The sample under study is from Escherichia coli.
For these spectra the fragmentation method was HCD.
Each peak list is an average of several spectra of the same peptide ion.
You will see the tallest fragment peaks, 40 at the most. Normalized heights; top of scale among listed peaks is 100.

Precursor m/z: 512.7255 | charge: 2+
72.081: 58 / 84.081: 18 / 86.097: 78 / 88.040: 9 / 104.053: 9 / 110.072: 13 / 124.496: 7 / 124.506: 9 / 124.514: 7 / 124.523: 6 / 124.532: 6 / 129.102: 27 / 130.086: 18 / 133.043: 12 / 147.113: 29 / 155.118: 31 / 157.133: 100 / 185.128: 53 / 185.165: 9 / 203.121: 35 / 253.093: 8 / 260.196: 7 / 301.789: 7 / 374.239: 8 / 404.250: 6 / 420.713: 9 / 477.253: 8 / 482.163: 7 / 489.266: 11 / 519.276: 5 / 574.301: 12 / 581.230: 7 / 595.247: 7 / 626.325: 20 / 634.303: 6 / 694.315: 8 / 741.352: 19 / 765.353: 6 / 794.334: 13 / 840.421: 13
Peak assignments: 86.097 immonium L/I, 72.081 immonium V, 203.121 a2, 147.113 y1, 129.102 y1-H2O, 84.081 immonium K-NH3, 130.086 y1-NH3, 794.334 y7, 133.043 immonium C(cam), 104.053 immonium M, 88.040 immonium D, 260.196 y2, 404.250 y4, 634.303 y6, 519.276 y5
Ranked matches:
* VMC[Carbamidomethyl]DDGSLK | 99%
Elemental formula: C40H69N11O16S2
Matched intensity: 46%
Bonds covered: 6 of 8